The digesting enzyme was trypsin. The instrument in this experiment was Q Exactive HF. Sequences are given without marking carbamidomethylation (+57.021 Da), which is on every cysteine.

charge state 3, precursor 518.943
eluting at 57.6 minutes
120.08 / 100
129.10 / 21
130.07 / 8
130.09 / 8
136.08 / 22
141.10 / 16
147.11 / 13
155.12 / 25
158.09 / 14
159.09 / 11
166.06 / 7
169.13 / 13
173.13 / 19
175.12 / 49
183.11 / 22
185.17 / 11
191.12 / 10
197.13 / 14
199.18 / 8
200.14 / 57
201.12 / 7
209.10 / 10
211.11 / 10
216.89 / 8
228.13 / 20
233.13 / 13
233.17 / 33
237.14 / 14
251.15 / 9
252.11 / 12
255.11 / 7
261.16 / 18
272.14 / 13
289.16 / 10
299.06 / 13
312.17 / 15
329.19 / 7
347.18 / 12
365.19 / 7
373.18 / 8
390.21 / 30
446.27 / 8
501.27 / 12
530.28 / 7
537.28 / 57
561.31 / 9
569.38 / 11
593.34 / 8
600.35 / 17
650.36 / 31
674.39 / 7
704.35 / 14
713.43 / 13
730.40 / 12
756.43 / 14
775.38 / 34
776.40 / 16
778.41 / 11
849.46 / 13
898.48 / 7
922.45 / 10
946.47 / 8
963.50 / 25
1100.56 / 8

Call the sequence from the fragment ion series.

Neutral mass 1553.807 Da (precursor m/z 518.943, 3+).

From the C-terminus, the y series, with water plus one proton (19.018) as its origin:
y1 175.12: +156.10 = R
y2 289.16: +114.04 = N
y3 390.21: +101.05 = T
y4 537.28: +147.07 = F
y5 650.36: +113.08 = L/I
y6 778.41: +128.05 = Q
y7 849.46: +71.05 = A
y8 963.50: +114.04 = N
y9 1100.56: +137.06 = H
The gap from the last y ion to the whole peptide (MH+) is 454.25, which corresponds to a stretch of undetermined residues

From these steps alone: <gap 454.25>HNAQLFTNR. Any L could be I.

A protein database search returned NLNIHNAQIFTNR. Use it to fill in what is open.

Gap 454.25 -> NLNI (454.254)
Total: 1553.806 Da calculated, 1553.807 Da from the precursor.

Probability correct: 0.99
Peak assignments: 175.12 is y1 +R; 289.16 is y2 +N; 390.21 is y3 +T; 537.28 is y4 +F; 650.36 is y5 +I; 778.41 is y6 +Q; 849.46 is y7 +A; 963.50 is y8 +N; 1100.56 is y9 +H; 228.13 is b2 +NL; 158.09 is y1-NH3; 272.14 is y2-NH3; 373.18 is y3-NH3; 946.47 is y8-NH3; 211.11 is b2-NH3; 200.14 is a2; 233.17 is int IF-CO; 251.15 is int IH; 252.11 is int HN; 261.16 is int IF; 365.19 is int NIH; 120.08 is imm F